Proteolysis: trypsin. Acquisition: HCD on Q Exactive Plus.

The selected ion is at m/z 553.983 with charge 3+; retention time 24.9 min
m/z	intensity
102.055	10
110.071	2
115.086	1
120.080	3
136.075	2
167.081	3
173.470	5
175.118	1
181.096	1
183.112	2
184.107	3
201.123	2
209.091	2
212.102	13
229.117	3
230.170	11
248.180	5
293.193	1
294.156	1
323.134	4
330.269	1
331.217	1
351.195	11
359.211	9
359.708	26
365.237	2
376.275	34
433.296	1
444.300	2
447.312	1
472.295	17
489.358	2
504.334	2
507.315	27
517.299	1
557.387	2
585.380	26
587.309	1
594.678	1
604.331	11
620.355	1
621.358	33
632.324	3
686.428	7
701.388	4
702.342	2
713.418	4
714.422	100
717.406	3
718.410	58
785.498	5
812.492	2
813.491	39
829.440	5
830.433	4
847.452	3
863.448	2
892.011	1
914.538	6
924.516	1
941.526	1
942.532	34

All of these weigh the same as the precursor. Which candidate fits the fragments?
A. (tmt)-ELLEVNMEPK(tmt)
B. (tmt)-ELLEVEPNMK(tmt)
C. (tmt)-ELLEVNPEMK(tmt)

The peptide is (tmt)-ELLEVEPNMK(tmt) (B). Matched b and y ions by option: 7 for A, 12 for B and 8 for C.

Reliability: 0.99
Peak assignments: 714.42 [b4], 718.41 [y4], 813.49 [b5], 942.53 [b6], 376.28 [y1], 621.36 [y3], 507.32 [y2], 359.71 [y4^2+], 585.38 [b3], 472.30 [b2], 212.10 [int PN], 230.17 [cleaved tag], 351.20 [y4-NH3^2+], 604.33 [y3-NH3], 102.06 [imm E], 359.21 [b1], 686.43 [a4], 914.54 [a6], 829.44 [y5-H2O], 785.50 [a5], 701.39 [y4-NH3], 830.43 [y5-NH3], 847.45 [y5], 229.12 [int EV], 184.11 [int PN-CO], 557.39 [a3], 444.30 [a2], 201.12 [int EV-CO], 331.22 [a1], 924.52 [b6-H2O]